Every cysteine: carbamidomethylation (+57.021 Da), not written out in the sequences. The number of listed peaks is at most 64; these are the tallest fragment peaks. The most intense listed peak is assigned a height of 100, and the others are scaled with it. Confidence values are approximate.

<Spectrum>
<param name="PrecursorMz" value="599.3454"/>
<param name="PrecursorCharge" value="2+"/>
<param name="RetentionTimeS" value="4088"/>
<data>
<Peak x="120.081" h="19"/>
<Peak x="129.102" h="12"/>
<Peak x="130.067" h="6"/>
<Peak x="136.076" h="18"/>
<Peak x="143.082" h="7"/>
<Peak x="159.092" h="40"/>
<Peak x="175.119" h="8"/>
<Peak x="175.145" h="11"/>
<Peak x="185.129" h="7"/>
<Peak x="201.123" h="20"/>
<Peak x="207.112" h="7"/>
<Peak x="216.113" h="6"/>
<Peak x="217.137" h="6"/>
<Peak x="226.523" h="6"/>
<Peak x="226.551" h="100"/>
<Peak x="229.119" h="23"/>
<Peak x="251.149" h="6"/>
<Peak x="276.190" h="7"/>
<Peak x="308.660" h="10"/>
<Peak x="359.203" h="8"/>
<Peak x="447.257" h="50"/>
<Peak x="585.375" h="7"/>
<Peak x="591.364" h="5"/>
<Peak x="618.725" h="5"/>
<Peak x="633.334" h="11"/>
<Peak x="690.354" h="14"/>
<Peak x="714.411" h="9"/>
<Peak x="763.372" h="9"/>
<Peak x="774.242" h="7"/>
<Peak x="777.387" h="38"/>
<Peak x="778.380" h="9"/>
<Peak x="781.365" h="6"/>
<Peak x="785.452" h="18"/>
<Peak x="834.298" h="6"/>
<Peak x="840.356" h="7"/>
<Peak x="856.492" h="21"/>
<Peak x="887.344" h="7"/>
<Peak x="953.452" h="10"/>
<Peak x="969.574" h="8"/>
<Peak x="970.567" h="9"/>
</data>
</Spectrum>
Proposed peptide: EVIAAELLSPR
Match confidence: 99%
Modifications: none | Formula: C53H92N14O17 | Calculated monoisotopic mass: 1196.6765 Da | Explained intensity: 21% | Cleavages seen: 7 of 10 | Measured neutral mass: 1196.676 Da | Residues whose order the peaks leave open: E1-V2, S9-P10
Ions assigned: y1 175.119, a2 201.123, b2 229.119, y3 359.203, y5 585.375, y6 714.411, y7 785.452, y8 856.492, y9 969.574

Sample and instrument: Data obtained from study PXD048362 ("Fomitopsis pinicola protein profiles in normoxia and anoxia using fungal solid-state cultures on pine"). This one is from Fomitopsis pinicola. The sample was digested using trypsin. Recorded on Orbitrap Exploris 480.